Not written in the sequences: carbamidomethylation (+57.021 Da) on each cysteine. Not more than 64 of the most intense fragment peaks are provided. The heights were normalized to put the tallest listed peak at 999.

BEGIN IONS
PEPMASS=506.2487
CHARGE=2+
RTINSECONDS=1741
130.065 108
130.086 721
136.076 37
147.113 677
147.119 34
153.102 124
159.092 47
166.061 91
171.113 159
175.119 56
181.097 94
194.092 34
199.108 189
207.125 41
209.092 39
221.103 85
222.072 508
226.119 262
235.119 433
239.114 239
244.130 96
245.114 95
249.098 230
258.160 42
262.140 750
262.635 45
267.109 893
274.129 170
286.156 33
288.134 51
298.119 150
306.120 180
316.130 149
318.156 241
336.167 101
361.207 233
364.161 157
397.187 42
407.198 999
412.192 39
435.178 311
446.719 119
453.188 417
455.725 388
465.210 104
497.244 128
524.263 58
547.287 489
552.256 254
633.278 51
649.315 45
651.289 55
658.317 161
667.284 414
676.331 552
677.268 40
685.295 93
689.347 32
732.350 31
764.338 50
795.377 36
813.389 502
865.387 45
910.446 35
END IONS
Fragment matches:
407.198 y6(2+)
267.109 int HE
262.140 y2
130.086 y1-NH3
147.113 y1
676.331 y5
813.389 y6
547.287 y4
235.119 int PH
453.188 int HEW
455.725 y7(2+)
435.178 int HEW-H2O
552.256 int HEWV
318.156 b3-H2O
239.114 int HE-CO
361.207 y3
249.098 int HE-H2O
199.108 b2
658.317 y5-H2O
171.113 a2
364.161 int PHE
298.119 int EW-H2O
316.130 int EW
497.244 p-H2O(2+)
446.719 y7-H2O(2+)
465.210 b4
336.167 b3
244.130 y2-H2O
245.114 y2-NH3
181.097 b2-H2O
651.289 b5
633.278 b5-H2O
288.134 int EW-CO
764.338 int PHEWVD
159.092 imm. W
865.387 b7
258.160 int WV-CO
207.125 int PH-CO
795.377 y6-H2O
910.446 y7
286.156 int WV
732.350 b6-H2O
ID: TPHEWVDK
ID confidence: very high
Calculated mass: 1010.4821 Da
Explained intensity: 81%
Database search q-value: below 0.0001
Protein's organism: Cajanus cajan
Order not shown by the fragments: none

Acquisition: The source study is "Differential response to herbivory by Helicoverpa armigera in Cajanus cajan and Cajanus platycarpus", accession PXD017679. Sample from Cajanus cajan. Sample details: material: leaf. The protein sample was treated with trypsin for digestion. Data acquired on Q Exactive HF.